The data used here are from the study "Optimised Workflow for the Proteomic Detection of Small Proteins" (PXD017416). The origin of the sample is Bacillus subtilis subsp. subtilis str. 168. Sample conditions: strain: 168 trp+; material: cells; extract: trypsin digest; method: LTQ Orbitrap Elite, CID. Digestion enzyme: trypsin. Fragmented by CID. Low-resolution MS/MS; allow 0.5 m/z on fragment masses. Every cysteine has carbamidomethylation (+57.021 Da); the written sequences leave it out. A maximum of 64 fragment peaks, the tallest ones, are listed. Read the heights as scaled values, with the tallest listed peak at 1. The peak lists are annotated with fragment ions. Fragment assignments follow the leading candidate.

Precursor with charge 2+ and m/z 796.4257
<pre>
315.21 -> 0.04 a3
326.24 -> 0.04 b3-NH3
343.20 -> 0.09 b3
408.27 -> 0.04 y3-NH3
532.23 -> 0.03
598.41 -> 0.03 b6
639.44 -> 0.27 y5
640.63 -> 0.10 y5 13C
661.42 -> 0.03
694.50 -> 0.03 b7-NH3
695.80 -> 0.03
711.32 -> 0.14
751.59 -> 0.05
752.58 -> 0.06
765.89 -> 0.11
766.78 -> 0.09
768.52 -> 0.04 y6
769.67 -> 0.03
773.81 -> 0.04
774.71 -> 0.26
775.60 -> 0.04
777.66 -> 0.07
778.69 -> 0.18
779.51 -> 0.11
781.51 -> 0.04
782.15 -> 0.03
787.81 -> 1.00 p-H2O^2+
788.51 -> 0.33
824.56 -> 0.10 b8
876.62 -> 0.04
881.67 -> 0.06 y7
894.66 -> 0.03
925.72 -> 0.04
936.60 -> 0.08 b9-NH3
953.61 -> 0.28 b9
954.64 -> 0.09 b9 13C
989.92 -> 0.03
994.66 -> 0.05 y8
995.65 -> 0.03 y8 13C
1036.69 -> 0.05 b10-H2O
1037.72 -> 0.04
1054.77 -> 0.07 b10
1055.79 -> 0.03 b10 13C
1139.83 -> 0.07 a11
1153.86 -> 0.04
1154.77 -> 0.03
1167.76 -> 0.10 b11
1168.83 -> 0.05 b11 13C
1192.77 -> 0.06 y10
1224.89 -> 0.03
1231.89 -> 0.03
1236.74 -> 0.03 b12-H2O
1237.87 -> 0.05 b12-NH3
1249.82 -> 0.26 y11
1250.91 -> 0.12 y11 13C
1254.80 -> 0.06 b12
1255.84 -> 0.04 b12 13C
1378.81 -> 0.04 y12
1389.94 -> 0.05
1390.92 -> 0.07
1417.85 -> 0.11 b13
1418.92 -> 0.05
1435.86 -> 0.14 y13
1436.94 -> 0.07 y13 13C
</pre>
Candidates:
1) RGEGPTLIETISYR	0.99
Modified residues: none
Chemical formula: C69H114N20O23
Calculated monoisotopic mass: 1590.8366 Da
Backbone bonds with an ion: 12 of 13
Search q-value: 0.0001
From protein: 2-oxoisovalerate dehydrogenase subunit alpha (bfmBAA, P37940)
Organism: Bacillus subtilis
Measured neutral mass: 1590.837 Da
Stretches of unproven order: P5-T6